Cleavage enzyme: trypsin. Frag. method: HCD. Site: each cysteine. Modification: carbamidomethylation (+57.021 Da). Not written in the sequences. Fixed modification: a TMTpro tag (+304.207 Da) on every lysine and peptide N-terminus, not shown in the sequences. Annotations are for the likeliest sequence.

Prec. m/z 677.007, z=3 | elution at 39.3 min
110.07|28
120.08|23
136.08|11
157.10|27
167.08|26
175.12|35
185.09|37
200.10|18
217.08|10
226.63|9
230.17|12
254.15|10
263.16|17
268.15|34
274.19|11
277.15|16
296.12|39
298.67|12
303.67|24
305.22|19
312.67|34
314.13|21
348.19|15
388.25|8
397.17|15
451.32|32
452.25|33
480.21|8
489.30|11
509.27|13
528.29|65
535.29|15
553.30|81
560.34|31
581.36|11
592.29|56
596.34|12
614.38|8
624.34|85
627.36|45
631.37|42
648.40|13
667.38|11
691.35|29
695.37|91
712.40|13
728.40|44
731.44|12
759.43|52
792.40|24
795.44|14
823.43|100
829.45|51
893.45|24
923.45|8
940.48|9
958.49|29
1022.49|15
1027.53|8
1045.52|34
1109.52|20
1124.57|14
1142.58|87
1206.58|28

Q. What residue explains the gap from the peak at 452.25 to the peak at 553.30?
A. The step is 101.05; threonine (T) has residue mass 101.05 and matches it.

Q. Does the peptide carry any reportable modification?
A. Reportable modification: yes; oxidation on M1 and oxidation on M14.

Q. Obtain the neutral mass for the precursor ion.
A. It is 2027.999 Da, since (m/z − 1.00728) × 3 gives that value.

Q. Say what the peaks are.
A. 175.12 y_1; 274.19 y_2; 592.29 y_5; 691.35 y_6; 792.40 y_7; 893.45 y_8; 1022.49 y_9; 1109.52 y_10; 1206.58 y_11; 452.25 b_1; 553.30 b_2; 624.34 b_3; 695.37 b_4; 823.43 b_5; 528.29 y_5-CH4SO; 627.36 y_6-CH4SO; 728.40 y_7-CH4SO; 829.45 y_8-CH4SO; 958.49 y_9-CH4SO; 1045.52 y_10-CH4SO; 1142.58 y_11-CH4SO; 489.30 b_2-CH4SO; 535.29 b_2-H2O; 560.34 b_3-CH4SO; 631.37 b_4-CH4SO; 759.43 b_5-CH4SO; 596.34 a_3; 667.38 a_4; 795.44 a_5; 296.12 int. PSE-H2O; 314.13 int. PSE; 305.22 intact tag

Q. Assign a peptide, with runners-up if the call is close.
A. M[Oxidation]TAAQPSETTVGNM[Oxidation]VR (0.99)

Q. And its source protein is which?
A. Translation initiation factor eIF2B subunit beta (EIF2B2, P49770), residues 68 to 83.